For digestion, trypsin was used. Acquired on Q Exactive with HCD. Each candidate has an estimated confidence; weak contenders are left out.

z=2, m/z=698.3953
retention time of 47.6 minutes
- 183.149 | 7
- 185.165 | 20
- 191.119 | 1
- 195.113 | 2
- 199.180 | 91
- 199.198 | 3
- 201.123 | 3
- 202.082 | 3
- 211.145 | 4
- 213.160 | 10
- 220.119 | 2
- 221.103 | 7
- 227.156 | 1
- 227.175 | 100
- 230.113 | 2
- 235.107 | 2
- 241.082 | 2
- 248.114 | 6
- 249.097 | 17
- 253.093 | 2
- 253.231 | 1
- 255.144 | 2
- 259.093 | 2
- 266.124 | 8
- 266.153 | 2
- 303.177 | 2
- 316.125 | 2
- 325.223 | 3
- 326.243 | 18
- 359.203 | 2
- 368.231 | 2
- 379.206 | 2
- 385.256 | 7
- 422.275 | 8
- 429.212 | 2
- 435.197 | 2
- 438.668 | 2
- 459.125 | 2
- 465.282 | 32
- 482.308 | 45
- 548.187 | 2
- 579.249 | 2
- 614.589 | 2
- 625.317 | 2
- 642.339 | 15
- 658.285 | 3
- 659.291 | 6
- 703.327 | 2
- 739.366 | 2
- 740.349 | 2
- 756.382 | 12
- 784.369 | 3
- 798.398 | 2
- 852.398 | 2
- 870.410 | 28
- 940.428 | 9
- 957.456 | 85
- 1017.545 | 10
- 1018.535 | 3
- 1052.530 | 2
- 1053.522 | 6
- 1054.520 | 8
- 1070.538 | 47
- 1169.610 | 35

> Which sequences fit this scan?
LIVISNNC(+57.02)PPIR [0.99]

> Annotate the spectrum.
183.149 is internal PI-CO, 185.165 is internal IV-CO, 195.113 is internal PP, 199.180 is a2, 201.123 is internal IS, 202.082 is internal SN, 211.145 is internal PI, 213.160 is internal IV, 227.175 is b2, 316.125 is internal SNN, 326.243 is b3, 368.231 is y3-NH3, 385.256 is y3, 429.212 is internal ISNN, 465.282 is y4-NH3, 482.308 is y4, 625.317 is y5-NH3, 642.339 is y5, 756.382 is y6, 940.428 is y8-NH3, 957.456 is y8, 1052.530 is y9-H2O, 1053.522 is y9-NH3, 1054.520 is y9-NH3 M+1, 1070.538 is y9, 1169.610 is y10

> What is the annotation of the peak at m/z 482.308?
Assignment for m/z 482.308: y4, i.e. the last 4 residues (PPIR), charge 1+.

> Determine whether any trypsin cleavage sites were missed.
Count: 0.